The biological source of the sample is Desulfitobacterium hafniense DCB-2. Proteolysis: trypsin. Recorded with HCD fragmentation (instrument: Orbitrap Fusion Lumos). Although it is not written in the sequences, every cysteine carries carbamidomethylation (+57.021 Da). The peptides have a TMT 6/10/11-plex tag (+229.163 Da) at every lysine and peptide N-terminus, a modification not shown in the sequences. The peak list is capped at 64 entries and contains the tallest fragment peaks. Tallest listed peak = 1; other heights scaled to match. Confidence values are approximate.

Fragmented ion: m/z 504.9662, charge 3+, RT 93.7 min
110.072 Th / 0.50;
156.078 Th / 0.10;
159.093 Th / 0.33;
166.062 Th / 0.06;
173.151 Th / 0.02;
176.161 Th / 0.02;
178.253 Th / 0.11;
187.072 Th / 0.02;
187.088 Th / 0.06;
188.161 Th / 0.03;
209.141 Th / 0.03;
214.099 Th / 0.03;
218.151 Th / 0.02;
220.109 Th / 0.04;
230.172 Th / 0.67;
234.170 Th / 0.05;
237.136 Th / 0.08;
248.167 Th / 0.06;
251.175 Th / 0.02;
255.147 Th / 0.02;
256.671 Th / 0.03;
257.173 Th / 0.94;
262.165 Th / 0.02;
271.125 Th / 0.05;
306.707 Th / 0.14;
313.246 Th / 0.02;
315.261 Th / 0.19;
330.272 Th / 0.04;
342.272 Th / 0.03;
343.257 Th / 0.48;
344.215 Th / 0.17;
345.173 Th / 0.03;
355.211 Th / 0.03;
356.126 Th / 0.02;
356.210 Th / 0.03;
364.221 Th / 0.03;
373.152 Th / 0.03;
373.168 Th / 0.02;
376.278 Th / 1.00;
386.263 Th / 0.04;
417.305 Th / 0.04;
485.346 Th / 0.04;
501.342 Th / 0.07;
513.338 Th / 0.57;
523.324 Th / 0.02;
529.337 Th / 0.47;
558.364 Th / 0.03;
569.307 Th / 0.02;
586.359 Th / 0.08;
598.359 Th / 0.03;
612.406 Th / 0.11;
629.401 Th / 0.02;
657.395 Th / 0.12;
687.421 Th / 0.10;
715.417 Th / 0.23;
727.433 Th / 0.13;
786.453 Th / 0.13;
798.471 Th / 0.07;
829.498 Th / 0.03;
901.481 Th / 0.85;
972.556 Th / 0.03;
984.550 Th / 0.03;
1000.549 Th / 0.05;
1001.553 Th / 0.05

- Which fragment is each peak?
  376.278 y1+, 513.338 y2+, 257.173 y2++, 612.406 y3+, 306.707 y3++, 727.433 y4+, 364.221 y4++, 798.471 y5+, 984.550 y6+, 343.257 b1+, 529.337 b2+, 715.417 b3+, 786.453 b4+, 901.481 b5+, 1000.549 b6+, 569.307 b7++, 355.211 y4-H2O++, 315.261 a1+, 501.342 a2+, 687.421 a3+, 972.556 a6+, 187.072 int. AD, 209.141 int. VH-CO, 237.136 int. VH, 345.173 int. WW-CO, 373.152 int. WAD, 373.168 int. WW, 110.072 H immonium, 159.093 W immonium, 230.172 tag ion, 1001.553 b6+ isotope

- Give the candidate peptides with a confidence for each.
  IWWADVHK
Est. probability: 0.99